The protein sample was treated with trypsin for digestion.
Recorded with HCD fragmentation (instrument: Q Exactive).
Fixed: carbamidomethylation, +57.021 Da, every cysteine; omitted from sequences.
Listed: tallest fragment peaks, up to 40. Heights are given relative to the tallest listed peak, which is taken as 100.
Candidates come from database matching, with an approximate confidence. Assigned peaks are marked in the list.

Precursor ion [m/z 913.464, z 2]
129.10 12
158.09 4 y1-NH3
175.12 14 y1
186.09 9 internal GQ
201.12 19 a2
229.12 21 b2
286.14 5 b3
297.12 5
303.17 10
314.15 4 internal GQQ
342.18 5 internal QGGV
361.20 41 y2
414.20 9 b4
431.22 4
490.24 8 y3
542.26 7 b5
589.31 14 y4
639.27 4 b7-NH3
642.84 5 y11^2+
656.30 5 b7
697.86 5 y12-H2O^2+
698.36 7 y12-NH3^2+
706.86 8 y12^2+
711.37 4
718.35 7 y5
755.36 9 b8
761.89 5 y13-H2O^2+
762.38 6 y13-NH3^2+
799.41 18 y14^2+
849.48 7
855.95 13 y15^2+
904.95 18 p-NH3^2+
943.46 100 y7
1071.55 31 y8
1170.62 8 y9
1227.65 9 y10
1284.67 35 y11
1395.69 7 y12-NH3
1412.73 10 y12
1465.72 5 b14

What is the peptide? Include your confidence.
DLGQQGGVKPQEVEWR (prob. 99%)